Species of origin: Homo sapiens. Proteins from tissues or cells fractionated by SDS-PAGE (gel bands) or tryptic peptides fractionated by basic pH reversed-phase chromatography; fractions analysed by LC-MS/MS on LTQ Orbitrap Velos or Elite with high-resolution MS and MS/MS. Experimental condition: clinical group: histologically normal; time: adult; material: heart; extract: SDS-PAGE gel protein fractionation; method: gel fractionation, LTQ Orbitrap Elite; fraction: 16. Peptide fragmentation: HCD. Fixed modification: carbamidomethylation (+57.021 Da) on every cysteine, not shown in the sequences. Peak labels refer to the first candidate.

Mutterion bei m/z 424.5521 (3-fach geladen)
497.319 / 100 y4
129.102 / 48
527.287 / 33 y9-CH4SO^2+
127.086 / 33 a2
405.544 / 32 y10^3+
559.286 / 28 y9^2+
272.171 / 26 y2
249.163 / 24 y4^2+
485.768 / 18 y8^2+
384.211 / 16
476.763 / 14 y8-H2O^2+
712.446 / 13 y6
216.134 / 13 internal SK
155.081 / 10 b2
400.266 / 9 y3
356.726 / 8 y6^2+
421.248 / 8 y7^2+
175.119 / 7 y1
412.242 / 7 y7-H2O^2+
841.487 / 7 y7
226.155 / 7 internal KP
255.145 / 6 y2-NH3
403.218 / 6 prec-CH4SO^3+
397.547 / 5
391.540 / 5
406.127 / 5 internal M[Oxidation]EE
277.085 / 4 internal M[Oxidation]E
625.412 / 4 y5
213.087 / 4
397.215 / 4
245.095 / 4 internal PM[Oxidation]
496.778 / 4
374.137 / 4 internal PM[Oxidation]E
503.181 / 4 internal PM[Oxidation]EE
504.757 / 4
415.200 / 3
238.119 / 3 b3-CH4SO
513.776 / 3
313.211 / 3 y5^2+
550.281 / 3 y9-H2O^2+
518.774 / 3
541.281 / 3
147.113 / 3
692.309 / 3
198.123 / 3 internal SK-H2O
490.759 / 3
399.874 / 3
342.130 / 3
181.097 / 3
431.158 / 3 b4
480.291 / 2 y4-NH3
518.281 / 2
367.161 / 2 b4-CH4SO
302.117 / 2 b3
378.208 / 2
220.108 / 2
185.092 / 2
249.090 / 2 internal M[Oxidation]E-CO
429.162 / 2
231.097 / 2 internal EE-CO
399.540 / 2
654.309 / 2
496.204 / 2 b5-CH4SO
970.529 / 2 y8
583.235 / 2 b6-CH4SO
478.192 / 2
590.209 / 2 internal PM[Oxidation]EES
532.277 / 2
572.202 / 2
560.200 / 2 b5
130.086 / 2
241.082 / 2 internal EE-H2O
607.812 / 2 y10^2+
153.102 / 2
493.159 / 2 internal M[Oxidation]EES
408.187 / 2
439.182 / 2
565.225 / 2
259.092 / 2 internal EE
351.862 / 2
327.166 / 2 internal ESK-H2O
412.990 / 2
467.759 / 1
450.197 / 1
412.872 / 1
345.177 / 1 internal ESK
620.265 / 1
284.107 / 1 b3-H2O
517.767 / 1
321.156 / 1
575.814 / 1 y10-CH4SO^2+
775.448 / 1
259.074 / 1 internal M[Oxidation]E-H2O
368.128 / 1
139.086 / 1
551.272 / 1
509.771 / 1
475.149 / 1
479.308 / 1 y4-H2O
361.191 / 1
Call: GPM[Oxidation]EESKPKPR, secure
Modifications: oxidation on M3
Molecular formula: C53H90N16O18S
Precursor error: +0.4 ppm
Intensity explained: 74%
Protein: Troponin T, cardiac muscle (TNNT2, P45379)
Species: Homo sapiens
Neutral mass: 1270.634 Da